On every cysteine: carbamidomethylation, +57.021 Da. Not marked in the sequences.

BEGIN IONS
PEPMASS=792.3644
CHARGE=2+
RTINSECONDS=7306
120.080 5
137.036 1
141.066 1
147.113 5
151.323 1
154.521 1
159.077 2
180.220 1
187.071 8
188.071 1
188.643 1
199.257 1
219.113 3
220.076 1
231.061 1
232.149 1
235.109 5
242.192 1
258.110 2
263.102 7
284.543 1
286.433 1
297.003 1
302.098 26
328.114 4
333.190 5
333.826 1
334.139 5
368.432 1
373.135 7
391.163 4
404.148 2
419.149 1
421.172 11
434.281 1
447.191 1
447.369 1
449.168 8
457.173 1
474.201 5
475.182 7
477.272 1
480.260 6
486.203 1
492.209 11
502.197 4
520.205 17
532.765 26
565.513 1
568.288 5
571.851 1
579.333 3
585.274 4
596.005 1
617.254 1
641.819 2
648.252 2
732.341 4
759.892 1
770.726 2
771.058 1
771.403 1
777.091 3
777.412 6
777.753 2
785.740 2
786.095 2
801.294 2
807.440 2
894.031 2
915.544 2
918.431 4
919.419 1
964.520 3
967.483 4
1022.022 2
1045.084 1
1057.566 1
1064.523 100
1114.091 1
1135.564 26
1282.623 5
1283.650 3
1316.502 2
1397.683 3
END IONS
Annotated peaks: 120.08 imm. F, 147.11 y1, 159.08 a2, 187.07 b2, 219.11 internal FA, 235.11 internal DF-28, 263.10 internal DF, 302.10 b3, 333.19 y2, 334.14 internal DFA, 421.17 a4, 449.17 b4, 480.26 y3, 486.20 internal PCK[Succinyl], 492.21 a5, 502.20 b5-18, 520.21 b5, 532.77 y7(2+), 568.29 y8(2+), 579.33 y4, 585.27 internal PCK[Succinyl]V, 617.25 b6, 641.82 y9(2+), 732.34 internal PCK[Succinyl]VF, 807.44 y5, 967.48 y6, 1064.52 y7, 1135.56 y8, 1282.62 y9
Proposed peptides:
1) GEDFAPCK[Succinyl]VFWK | 99%
PTMs: succinylation on K8; Molecular formula: C74H102N16O21S; Theoretical neutral mass: 1582.7126 Da; Explained intensity: 73%; Backbone bonds with an ion: 10 of 11; Species: Saccharomyces cerevisiae; Observed mass: 1582.714 Da

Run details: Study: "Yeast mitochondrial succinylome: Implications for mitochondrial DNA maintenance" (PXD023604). The sample was taken from Saccharomyces cerevisiae. Sample conditions: material: mitochondria (mitoplasts); genotype: wild type; extract: anti-succinyllysine enrichment. Digest: trypsin. MS2 spectra: HCD, acquired on LTQ Orbitrap Elite.